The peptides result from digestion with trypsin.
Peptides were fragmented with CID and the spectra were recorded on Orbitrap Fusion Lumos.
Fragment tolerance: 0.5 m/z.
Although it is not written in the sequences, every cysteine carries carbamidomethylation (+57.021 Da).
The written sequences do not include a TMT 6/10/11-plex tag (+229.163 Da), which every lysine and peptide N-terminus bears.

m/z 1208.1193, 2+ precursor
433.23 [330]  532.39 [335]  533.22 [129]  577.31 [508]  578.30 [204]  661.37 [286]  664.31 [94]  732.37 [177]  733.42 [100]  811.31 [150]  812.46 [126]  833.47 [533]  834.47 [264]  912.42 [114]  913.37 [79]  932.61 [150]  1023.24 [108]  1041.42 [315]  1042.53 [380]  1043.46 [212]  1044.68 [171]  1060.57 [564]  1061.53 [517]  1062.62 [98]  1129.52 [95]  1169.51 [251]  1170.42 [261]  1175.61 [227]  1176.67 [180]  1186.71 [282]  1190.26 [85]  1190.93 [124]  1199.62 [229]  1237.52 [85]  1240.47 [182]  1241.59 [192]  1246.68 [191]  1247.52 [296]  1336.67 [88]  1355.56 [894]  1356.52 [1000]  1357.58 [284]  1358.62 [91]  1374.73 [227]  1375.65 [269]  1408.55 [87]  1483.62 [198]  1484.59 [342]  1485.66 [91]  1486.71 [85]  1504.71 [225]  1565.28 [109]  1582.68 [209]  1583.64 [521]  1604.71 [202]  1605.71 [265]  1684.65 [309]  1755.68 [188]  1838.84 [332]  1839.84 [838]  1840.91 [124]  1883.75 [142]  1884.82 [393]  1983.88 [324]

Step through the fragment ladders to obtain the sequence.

Precursor: m/z 1208.1193; charge: 2+; neutral mass: 2414.224 Da.

y series from the C-terminal end, starting value H2O + H+ (19.018):
y2 433.23: +414.21 = a mass that would fit G + K(+229.16)
y3 532.39: +99.16 = V
y4 661.37: +128.98 = E
y5 732.37: +71.00 = A
y6 833.47: +101.10 = T
y7 932.61: +99.14 = V
y8 1060.57: +127.96 = Q
y9 1175.61: +115.04 = D
y10 1246.68: +71.07 = A
y11 1374.73: +128.05 = Q
y13 1604.71: +229.98 = a mass that would fit D + D, or E + T, or M + V
y15 1838.84: +234.13 = a mass that would fit A + Y, or F + S, or H + P, or M(+15.99) + S
What remains between the final y ion and the whole peptide (MH+)? 576.39 = an unassigned stretch

Starting from a proton (1.007), the b series reads from the N-terminus:
b ion 577.31: +576.30 = an unassigned stretch
b ion 664.31: +87.00 = S
b ion 811.31: +147.00 = F
b ion 912.42: +101.11 = T
b ion 1041.42: +129.00 = E
b ion 1169.51: +128.09 = Q
b ion 1240.47: +70.96 = A
b ion 1355.56: +115.09 = D
b ion 1483.62: +128.06 = Q
b ion 1582.68: +99.06 = V
b ion 1883.75: +301.07 = a mass that would fit D + W
Gap from the last b ion to MH+ - H2O: 513.47 = a mass that would fit K(+229.16) + R

Combined: (576.30 Da)SFTEQADQVTAEV(414.21 Da). These steps give only the mass of each gap.

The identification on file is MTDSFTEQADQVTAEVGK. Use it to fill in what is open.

Gap 576.30 -> [TMT6plex]-MTD (576.278)
Gap 414.21 -> GK[TMT6plex] (414.279)
Whole peptide: calculated 2414.204 Da, measured 2414.224.

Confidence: almost certain
Fragment annotation:
m/z 433.23: y2
m/z 532.39: y3
m/z 661.37: y4
m/z 732.37: y5
m/z 833.47: y6
m/z 932.61: y7
m/z 1060.57: y8
m/z 1175.61: y9
m/z 1246.68: y10
m/z 1374.73: y11
m/z 1604.71: y13
m/z 1838.84: y15
m/z 577.31: b3
m/z 664.31: b4
m/z 811.31: b5
m/z 912.42: b6
m/z 1041.42: b7
m/z 1169.51: b8
m/z 1240.47: b9
m/z 1355.56: b10
m/z 1483.62: b11
m/z 1582.68: b12
m/z 1883.75: b15
m/z 1042.53: y8-H2O
m/z 533.22: y3 iso1
m/z 578.30: b3 iso1
m/z 733.42: y5 iso1
m/z 834.47: y6 iso1
m/z 913.37: b6 iso1
m/z 1043.46: y8-H2O iso1
m/z 1176.67: y9 iso1